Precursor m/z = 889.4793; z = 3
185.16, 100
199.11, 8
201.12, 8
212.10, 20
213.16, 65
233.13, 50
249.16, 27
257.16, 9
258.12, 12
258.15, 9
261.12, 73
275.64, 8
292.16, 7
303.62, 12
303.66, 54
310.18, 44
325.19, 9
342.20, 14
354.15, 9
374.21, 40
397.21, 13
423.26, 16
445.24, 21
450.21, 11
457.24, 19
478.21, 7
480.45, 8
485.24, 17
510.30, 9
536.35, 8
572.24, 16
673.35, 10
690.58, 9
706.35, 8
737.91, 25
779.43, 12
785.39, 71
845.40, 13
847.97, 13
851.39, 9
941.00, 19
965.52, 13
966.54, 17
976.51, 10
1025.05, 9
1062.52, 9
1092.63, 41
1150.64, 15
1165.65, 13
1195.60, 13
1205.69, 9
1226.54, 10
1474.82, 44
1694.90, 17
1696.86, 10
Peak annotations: 310.18 is y2 +YK; 423.26 is y3 +I; 536.35 is y4 +L; 779.43 is y6 +NE; 965.52 is y8 +SV; 1150.64 is y9 +K(cam); 1474.82 is y12 +PNL; 737.91 is y12^2; 1694.90 is y14 +GY; 847.97 is y14^2; 941.00 is y15^2 +W; 976.51 is y16^2 +A; 213.16 is b2 +IV; 342.20 is b3 +E; 292.16 is y2-H2O; 185.16 is a2; 325.19 is internal-PNL; 374.21 is internal-PYI; 445.24 is internal-PYIA; 478.21 is internal-AWGY; 510.30 is internal-PNLK(cam)
Top candidate: IVEPYIAWGYPNLK(cam)SVNELIYK
Certainty: very likely, 90%
PTMs: carbamidomethylation on K14
Matched intensity: 44%
Bond coverage: 12 of 21
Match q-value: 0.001
Residues whose order the peaks leave open: I1-V2, P4-I6, G9-Y10, P11-L13, S15-V16, N17-E18, Y21-K22

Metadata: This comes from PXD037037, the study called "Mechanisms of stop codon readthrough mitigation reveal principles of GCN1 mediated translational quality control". The study's record names Caenorhabditis elegans and Homo sapiens. The enzyme used for digestion was trypsin. Note that the data were acquired on Q Exactive HF with HCD fragmentation.